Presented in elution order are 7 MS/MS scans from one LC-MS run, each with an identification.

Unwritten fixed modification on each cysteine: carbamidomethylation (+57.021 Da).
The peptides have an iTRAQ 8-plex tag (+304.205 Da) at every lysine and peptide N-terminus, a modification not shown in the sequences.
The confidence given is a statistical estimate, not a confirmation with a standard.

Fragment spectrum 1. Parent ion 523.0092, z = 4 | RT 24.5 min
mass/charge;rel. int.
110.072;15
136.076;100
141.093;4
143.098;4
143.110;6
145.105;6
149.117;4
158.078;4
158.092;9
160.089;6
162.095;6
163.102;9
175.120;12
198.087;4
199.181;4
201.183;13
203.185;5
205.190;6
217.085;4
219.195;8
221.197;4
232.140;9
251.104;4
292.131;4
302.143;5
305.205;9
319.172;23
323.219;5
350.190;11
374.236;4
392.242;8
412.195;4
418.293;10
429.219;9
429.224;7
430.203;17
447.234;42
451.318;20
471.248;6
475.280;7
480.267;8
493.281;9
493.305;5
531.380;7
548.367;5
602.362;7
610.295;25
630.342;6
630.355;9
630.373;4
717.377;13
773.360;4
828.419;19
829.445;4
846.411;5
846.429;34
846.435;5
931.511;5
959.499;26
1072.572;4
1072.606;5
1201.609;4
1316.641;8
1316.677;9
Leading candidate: STHSELLEDYYQSGR, near certain, 99%
Theoretical neutral mass: 2088.0067 Da | Protein's organism: Felis catus
Peaks accounted for:
| m/z | ion |
|---|---|
| 110.072 | immonium H |
| 136.076 | immonium Y |
| 158.092 | y1-NH3+ |
| 160.089 | y3++ |
| 175.120 | y1+ |
| 232.140 | y2+ |
| 292.131 | int(YQ) |
| 302.143 | y3-NH3+ |
| 319.172 | y3+ |
| 350.190 | b4-H2O++ |
| 392.242 | b1+ |
| 429.219 | y4-H2O+ |
| 430.203 | y4-NH3+ |
| 447.234 | y4+ |
| 471.248 | b6-H2O++ |
| 475.280 | b2-H2O+ |
| 480.267 | b6++ |
| 602.362 | a3+ |
| 610.295 | y5+ |
| 630.355 | b3+ |
| 717.377 | b4+ |
| 773.360 | y6+ |
| 828.419 | b5-H2O+ |
| 846.429 | b5+ |
| 959.499 | b6+ |
| 1072.606 | b7+ |
| 1316.677 | b9+ |

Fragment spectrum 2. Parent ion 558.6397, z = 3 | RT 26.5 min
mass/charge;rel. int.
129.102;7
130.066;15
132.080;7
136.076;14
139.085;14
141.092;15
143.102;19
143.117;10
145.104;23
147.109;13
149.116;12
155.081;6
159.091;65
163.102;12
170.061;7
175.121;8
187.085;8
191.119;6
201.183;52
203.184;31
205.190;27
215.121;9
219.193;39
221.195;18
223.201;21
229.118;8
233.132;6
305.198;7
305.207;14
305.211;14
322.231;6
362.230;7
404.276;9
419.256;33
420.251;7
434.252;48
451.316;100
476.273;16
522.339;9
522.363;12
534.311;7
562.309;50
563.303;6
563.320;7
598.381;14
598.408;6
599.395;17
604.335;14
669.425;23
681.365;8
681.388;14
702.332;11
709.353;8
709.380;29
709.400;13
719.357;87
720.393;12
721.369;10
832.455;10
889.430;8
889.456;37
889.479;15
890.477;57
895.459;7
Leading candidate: EQFWEQAK, near certain, 99%
Theoretical neutral mass: 1672.9034 Da
Peaks accounted for:
| m/z | ion |
|---|---|
| 159.091 | immonium W |
| 305.211 | cleaved tag |
| 434.252 | b1+ |
| 451.316 | y1+ |
| 522.363 | y2+ |
| 534.311 | a2+ |
| 562.309 | b2+ |
| 681.388 | a3+ |
| 709.380 | b3+ |
| 895.459 | b4+ |

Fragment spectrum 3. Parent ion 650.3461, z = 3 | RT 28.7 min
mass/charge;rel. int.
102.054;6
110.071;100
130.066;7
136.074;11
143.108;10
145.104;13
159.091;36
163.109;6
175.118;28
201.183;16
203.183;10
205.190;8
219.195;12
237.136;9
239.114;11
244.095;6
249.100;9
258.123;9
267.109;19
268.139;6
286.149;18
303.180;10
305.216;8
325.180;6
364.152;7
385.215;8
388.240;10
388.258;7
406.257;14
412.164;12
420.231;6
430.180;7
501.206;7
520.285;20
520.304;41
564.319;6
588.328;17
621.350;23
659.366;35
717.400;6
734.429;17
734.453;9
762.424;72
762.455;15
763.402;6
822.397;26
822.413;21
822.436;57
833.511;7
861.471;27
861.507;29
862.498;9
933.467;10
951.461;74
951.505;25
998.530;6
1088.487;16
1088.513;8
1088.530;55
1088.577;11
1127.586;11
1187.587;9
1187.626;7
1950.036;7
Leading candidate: TNELVHEYAWVQR, near certain, 99%
Theoretical neutral mass: 1948.0110 Da | Protein's organism: Felis catus
Peaks accounted for:
| m/z | ion |
|---|---|
| 102.054 | immonium E |
| 110.071 | immonium H |
| 136.074 | immonium Y |
| 159.091 | immonium W |
| 175.118 | y1+ |
| 237.136 | int(VH) |
| 239.114 | int(HE-CO) |
| 244.095 | int(NE) |
| 249.100 | int(HE-H2O) |
| 258.123 | int(AW) |
| 267.109 | int(HE) |
| 286.149 | y2-NH3+ |
| 303.180 | y2+ |
| 364.152 | int(EYA) |
| 385.215 | y3-NH3+ |
| 406.257 | b1+ |
| 501.206 | int(HEYA) |
| 520.304 | b2+ |
| 588.328 | y4+ |
| 621.350 | a3+ |
| 659.366 | y5+ |
| 762.424 | b4+ |
| 822.436 | y6+ |
| 861.507 | b5+ |
| 933.467 | y7-H2O+ |
| 951.461 | y7+ |
| 1088.530 | y8+ |
| 1127.586 | b7+ |
| 1187.587 | y9+ |

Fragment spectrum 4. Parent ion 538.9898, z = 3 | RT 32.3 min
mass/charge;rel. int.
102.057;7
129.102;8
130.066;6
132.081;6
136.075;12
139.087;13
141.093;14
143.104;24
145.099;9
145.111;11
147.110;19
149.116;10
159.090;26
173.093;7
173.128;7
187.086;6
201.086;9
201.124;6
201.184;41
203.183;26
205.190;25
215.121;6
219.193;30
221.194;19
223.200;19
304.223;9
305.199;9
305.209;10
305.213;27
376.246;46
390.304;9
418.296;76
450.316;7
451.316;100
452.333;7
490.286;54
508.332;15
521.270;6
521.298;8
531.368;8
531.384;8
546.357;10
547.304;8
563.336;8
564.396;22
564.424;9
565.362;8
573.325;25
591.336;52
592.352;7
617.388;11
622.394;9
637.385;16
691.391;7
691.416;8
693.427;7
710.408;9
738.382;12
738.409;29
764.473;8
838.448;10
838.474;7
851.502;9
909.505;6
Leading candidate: ANTFIAELK, near certain, 99%
Theoretical neutral mass: 1613.9602 Da | Protein's organism: Felis catus
Peaks accounted for:
| m/z | ion |
|---|---|
| 305.209 | cleaved tag |
| 376.246 | b1+ |
| 451.316 | y1+ |
| 490.286 | b2+ |
| 563.336 | y7++ |
| 564.396 | y2+ |
| 573.325 | b3-H2O+ |
| 591.336 | b3+ |
| 693.427 | y3+ |
| 710.408 | a4+ |
| 738.409 | b4+ |
| 764.473 | y4+ |
| 851.502 | b5+ |

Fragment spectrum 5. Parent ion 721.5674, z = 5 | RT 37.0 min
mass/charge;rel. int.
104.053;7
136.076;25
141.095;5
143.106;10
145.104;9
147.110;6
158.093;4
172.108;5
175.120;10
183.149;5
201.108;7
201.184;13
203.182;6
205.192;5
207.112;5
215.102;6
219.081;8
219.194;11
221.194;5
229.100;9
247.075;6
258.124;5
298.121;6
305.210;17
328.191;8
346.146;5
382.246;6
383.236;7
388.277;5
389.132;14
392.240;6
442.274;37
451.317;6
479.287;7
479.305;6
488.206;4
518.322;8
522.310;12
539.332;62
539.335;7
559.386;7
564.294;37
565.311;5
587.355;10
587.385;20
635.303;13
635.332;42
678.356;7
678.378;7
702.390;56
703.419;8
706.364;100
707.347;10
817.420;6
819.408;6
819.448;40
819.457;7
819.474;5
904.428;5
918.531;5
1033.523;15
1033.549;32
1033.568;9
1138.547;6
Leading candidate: SGDAAIVDMVPGKPMCVESFSDYPPLGR, very likely, 90%
Theoretical neutral mass: 3602.8033 Da | Protein's organism: Felis catus
Peaks accounted for:
| m/z | ion |
|---|---|
| 104.053 | immonium M |
| 136.076 | immonium Y |
| 158.093 | y1-NH3+ |
| 175.120 | y1+ |
| 215.102 | int(VD) |
| 219.081 | int(DM-CO) |
| 229.100 | int(PM) |
| 247.075 | int(DM) |
| 328.191 | y3-NH3+ |
| 346.146 | int(VDM) |
| 389.132 | int(PMC) |
| 392.240 | b1+ |
| 442.274 | y4+ |
| 522.310 | y5-NH3+ |
| 539.332 | y5+ |
| 564.294 | b3+ |
| 587.385 | int(PGK) |
| 635.332 | b4+ |
| 702.390 | y6+ |
| 706.364 | b5+ |
| 817.420 | y7+ |
| 819.448 | b6+ |
| 918.531 | b7+ |
| 1033.523 | y9-H2O+ |
| 1033.549 | b8+ |
| 1138.547 | y10+ |

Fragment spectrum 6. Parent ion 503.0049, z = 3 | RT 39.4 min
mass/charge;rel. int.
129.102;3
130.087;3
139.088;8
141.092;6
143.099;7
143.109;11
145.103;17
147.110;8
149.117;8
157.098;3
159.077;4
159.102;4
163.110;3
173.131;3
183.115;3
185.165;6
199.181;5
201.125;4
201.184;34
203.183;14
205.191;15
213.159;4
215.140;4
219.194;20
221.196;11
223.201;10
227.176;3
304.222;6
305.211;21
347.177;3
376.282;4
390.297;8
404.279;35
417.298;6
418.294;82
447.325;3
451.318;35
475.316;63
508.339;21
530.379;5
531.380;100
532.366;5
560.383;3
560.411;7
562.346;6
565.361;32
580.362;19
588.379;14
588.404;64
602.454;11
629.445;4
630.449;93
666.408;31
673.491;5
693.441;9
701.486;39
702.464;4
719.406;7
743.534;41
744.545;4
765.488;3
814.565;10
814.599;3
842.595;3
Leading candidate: VALLLLEK, near certain, 99%
Theoretical neutral mass: 1506.0006 Da
Peaks accounted for:
| m/z | ion |
|---|---|
| 305.211 | cleaved tag |
| 376.282 | a1+ |
| 404.279 | b1+ |
| 447.325 | a2+ |
| 451.318 | y1+ |
| 475.316 | b2+ |
| 508.339 | y6-NH3++ |
| 560.411 | a3+ |
| 562.346 | y2-H2O+ |
| 580.362 | y2+ |
| 588.404 | b3+ |
| 673.491 | a4+ |
| 693.441 | y3+ |
| 701.486 | b4+ |
| 814.565 | b5+ |

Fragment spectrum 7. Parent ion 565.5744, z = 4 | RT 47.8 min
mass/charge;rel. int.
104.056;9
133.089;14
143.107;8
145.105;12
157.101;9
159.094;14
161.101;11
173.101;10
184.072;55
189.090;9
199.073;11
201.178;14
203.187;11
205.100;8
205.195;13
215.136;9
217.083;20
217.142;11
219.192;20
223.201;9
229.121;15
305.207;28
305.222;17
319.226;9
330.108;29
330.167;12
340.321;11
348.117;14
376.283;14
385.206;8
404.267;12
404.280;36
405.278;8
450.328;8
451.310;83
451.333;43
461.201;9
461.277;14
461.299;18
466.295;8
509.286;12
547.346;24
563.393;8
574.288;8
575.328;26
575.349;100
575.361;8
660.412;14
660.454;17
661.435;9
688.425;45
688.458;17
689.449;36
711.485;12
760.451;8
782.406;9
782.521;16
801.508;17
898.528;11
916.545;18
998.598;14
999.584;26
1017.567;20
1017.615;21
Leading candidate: VGNIIDTMITDAFLK, near certain, 99%
Theoretical neutral mass: 2258.2806 Da | Protein's organism: Felis catus
Peaks accounted for:
| m/z | ion |
|---|---|
| 330.167 | int(IDT) |
| 376.283 | a1+ |
| 404.280 | b1+ |
| 451.310 | y1+ |
| 461.299 | b2+ |
| 547.346 | a3+ |
| 575.349 | b3+ |
| 688.425 | b4+ |
| 711.485 | y3+ |
| 782.521 | y4+ |
| 801.508 | b5+ |
| 898.528 | b6-H2O+ |
| 916.545 | b6+ |
| 998.598 | y6+ |
| 999.584 | b7-H2O+ |

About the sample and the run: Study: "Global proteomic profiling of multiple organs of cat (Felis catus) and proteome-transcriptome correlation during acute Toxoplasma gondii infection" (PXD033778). This one is from Felis catus. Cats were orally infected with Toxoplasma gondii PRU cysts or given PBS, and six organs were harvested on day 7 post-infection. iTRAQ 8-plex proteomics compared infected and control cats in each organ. Sample details: time: 7 days post-infection. Peptides were generated by digestion with trypsin. Tandem mass spectra were obtained on TripleTOF 5600.